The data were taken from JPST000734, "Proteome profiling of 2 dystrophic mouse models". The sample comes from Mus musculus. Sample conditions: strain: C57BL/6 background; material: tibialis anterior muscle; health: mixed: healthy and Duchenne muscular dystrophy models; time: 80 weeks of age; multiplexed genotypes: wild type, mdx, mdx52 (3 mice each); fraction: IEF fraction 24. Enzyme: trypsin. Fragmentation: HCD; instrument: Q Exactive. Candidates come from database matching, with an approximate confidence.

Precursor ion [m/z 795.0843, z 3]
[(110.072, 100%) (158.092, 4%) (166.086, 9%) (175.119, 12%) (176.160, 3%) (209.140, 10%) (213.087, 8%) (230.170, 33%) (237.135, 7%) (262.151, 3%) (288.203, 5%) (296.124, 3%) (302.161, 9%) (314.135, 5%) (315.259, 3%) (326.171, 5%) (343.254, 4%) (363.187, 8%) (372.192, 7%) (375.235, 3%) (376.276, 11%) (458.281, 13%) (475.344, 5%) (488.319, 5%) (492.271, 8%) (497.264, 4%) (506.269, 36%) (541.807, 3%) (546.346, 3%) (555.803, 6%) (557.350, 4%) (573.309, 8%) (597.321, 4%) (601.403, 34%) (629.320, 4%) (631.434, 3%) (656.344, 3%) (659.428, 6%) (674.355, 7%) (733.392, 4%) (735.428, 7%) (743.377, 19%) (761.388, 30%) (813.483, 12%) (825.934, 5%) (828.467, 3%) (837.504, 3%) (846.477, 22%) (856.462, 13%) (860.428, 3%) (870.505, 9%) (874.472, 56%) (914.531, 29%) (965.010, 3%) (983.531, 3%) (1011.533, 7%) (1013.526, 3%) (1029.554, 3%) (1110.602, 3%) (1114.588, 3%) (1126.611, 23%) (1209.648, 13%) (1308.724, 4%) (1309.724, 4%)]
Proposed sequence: [TMT6plex]-DK[Succinyl]TSIHVM[Oxidation]PDTPDILLSR (confidence 90%)
Chemical formula: C100[13C]4H172N25[15N]O35S
Monoisotopic mass: 2382.2304 Da
Mass error: +0.3 ppm
Explained intensity: 80%
Bonds covered: 15 of 17
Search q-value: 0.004
Taxon: Mus musculus
Neutral mass: 2382.231 Da
Ions assigned: 110.072 immonium H, 158.092 y1-NH3, 175.119 y1, 209.140 int HV-CO, 213.087 int PD, 230.170 whole tag, 237.135 int HV, 262.151 y2, 296.124 int PDT-H2O, 314.135 int PDT, 326.171 int PDI, 372.192 b4-H2O(2+), 375.235 y3, 488.319 y4, 497.264 b6-H2O(2+), 506.269 b6(2+), 555.803 b7(2+), 573.309 b2, 601.403 y5, 629.320 b8(2+), 656.344 b3-H2O, 674.355 b3, 733.392 a4, 743.377 b4-H2O, 761.388 b4, 813.483 y7, 846.477 a5, 856.462 b5-H2O, 874.472 b5, 914.531 y8, 983.531 a6, 1011.533 b6, 1029.554 y9, 1110.602 b7, 1126.611 y10, 1209.648 y11-CH4SO, 1308.724 y12-CH4SO, 1309.724 y12-CH4SO isotope